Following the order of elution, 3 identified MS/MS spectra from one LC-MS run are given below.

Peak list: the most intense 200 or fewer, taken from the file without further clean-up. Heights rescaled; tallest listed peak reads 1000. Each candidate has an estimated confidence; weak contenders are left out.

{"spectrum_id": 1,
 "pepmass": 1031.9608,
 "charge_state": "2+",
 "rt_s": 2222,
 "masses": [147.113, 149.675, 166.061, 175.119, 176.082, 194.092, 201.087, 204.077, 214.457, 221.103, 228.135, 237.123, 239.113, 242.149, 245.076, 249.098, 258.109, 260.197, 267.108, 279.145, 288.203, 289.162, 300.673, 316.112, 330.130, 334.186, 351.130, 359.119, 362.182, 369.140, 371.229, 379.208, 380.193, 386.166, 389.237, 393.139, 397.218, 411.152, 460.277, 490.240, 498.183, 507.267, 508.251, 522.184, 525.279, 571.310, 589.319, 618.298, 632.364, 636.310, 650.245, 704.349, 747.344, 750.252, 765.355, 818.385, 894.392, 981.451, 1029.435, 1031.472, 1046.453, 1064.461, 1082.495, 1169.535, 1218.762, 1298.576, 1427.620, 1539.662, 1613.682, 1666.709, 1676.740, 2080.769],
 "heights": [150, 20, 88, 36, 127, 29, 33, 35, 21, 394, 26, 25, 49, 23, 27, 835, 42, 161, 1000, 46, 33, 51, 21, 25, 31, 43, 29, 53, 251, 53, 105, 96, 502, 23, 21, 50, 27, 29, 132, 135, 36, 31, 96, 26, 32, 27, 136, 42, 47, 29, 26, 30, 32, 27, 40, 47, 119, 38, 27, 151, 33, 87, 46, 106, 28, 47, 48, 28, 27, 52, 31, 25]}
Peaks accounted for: 147.11 y(1) +K, 260.20 y(2) +I, 389.24 y(3) +E, 460.28 y(4) +A, 589.32 y(5) +E, 704.35 y(6) +D, 818.39 y(7) +N, 981.45 y(8) +Y, 1169.54 y(10) +ST, 1298.58 y(11) +E, 1427.62 y(12) +E, 267.11 b(2) +EH, 380.19 b(3) +I, 508.25 b(4) +Q, 636.31 b(5) +Q, 765.36 b(6) +E, 894.39 b(7) +E, 371.23 y(3)-H2O, 571.31 y(5)-H2O, 1666.71 y(14)-NH3, 249.10 b(2)-H2O, 362.18 b(3)-H2O, 490.24 b(4)-H2O, 618.30 b(5)-H2O, 747.34 b(6)-H2O, 1064.46 b(9)-H2O, 239.11 a(2), 201.09 internal-EA, 242.15 internal-IQ, 245.08 internal-DE, 258.11 internal-QE, 316.11 internal-DEA, 330.13 internal-EAE, 359.12 internal-NDE, 379.21 internal-HIQ, 386.17 internal-QQE, 393.14 internal-YND, 507.27 internal-HIQQ, 522.18 internal-YNDE
Sequence: EHIQQEESTYNDEAEIK [0.99]
Modified residues: none | Calculated mass: 2061.9127 Da | Bond coverage: 14 of 16 | From protein: Nucleolar protein 9 (NOP9, P47077) | Precursor neutral mass: 2061.907 Da | Residues the ladder does not order: E1-H2, S8-T9

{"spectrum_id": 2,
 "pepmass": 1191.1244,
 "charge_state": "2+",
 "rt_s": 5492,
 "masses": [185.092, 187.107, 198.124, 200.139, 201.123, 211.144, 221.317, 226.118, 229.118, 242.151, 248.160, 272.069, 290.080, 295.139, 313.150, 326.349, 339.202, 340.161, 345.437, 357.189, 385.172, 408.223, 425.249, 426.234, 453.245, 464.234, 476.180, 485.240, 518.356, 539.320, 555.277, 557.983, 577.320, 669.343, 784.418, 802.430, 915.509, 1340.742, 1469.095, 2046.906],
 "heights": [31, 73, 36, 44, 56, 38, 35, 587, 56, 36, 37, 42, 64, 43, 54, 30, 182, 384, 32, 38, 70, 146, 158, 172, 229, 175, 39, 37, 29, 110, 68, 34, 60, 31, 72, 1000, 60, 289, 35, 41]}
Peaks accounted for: 248.16 y(2) +TK, 464.23 y(4) +SE, 577.32 y(5) +I, 802.43 y(7) +PQ, 915.51 y(8) +I, 1340.74 y(12), 187.11 b(2) +SV, 476.18 b(4) +EC(cam), 784.42 y(7)-H2O, 295.14 internal-PQS-H2O, 313.15 internal-PQS, 339.20 internal-LPQ, 340.16 internal-PQN, 426.23 internal-IPQS, 453.25 internal-LPQN, 539.32 internal-PQSLI, 555.28 internal-PQISE
Sequence: SVEC(cam)LPQNIPQSLIPQISETK [0.90]
Modified residues: carbamidomethylation on C4 | Calculated mass: 2380.2308 Da | Bond coverage: 8 of 20 | From protein: Urea amidolyase (DUR1,2, P32528) | Precursor neutral mass: 2380.234 Da | Residues the ladder does not order: S1-V2, E3-C4, L5-I9, P10-L13, P15-Q16, S18-E19, T20-K21

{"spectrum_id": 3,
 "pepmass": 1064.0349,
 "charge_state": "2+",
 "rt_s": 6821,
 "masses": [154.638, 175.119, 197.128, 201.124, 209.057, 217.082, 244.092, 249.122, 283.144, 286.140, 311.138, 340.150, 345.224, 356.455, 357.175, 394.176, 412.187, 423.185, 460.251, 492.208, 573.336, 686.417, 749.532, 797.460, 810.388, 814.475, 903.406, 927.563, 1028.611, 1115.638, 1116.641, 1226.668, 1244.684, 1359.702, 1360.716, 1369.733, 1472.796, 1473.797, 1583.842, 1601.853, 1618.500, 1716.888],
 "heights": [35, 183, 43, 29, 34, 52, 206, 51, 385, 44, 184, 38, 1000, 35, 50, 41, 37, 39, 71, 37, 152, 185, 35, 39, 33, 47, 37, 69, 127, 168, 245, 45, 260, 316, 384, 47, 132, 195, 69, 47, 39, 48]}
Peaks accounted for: 175.12 y(1) +R, 345.22 y(3) +GL, 460.25 y(4) +D, 573.34 y(5) +L, 686.42 y(6) +L, 814.48 y(7) +Q, 927.56 y(8) +L, 1028.61 y(9) +T, 1115.64 y(10) +S, 1244.68 y(11) +E, 1359.70 y(12) +D, 1472.80 y(13) +L, 311.14 b(2) +YF, 412.19 b(3) +T, 1226.67 y(11)-H2O, 394.18 b(3)-H2O, 283.14 a(2), 217.08 internal-TD, 244.09 internal-DQ, 249.12 internal-FT, 286.14 internal-LDG, 357.18 internal-DQL, 492.21 internal-FTDQ, 1360.72 y(12) isotope, 1473.80 y(13) isotope
Sequence: YFTDQLDESTLQLLDGLR [0.99]
Modified residues: none | Calculated mass: 2126.0532 Da | Bond coverage: 14 of 17 | From protein: Uncharacterized protein YLR287C (YLR287C, Q05881) | Precursor neutral mass: 2126.055 Da | Residues the ladder does not order: Y1-F2, D4-Q5, G16-L17

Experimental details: Taxonomy: Saccharomyces cerevisiae. Recorded for this sample: medium: YPD. Peptides were produced with trypsin as the protease. The mass spectrometer used for acquisition was Q Exactive HF.